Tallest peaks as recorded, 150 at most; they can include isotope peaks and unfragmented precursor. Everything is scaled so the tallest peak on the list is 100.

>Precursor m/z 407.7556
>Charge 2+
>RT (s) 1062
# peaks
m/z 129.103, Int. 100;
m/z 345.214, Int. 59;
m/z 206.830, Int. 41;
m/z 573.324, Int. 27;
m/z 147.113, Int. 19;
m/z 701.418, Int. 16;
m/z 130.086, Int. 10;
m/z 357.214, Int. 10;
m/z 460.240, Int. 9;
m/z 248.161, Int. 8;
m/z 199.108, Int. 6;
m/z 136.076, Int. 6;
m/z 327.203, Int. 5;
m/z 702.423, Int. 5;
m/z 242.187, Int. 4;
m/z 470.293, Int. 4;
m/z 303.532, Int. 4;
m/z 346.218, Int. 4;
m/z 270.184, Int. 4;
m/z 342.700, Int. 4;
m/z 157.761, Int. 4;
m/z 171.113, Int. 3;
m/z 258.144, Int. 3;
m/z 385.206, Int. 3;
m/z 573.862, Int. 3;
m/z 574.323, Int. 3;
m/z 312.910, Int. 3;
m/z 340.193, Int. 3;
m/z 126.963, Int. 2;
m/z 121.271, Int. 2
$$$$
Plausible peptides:
* IKLDPTK	high, 99%
Mods: none | Chemical formula: C37H67N9O11 | Calculated mass: 813.4960 Da | Intensity explained: 80% | Cleavages seen: 6 of 6 | Source protein: NDP-sugar synthase (PFDSM3638_04350, A0A5C0XPC4) | Organism: Pyrococcus furiosus
Annotated peaks: 129.103 y1-H2O, 130.086 y1-NH3, 147.113 y1, 171.113 int PT-CO, 199.108 int PT, 242.187 b2, 248.161 y2, 327.203 y3-H2O, 342.700 y6-NH3²⁺, 345.214 y3, 346.218 y3+i, 357.214 int KLD, 460.240 y4, 470.293 b4, 573.324 y5, 574.323 y5+i, 701.418 y6, 702.423 y6+i

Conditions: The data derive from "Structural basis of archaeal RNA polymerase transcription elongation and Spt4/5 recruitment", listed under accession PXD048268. Organism(s): Pyrococcus furiosus. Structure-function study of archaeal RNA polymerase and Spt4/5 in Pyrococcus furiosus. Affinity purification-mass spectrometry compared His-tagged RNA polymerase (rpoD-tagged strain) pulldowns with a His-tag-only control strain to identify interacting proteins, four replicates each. Experimental condition: strain: HisOnly; material: His-tag affinity eluate from cell lysate; genotype: plasmid expressing 6xHis-tag only; treatment: pulldown bait: His-tag only (control); time: 12 hours growth; medium: half-strength SME with yeast extract, peptone, pyruvate; setting: 95 °C, anaerobic. The protease used was trypsin. Instrument of acquisition: Q Exactive HF.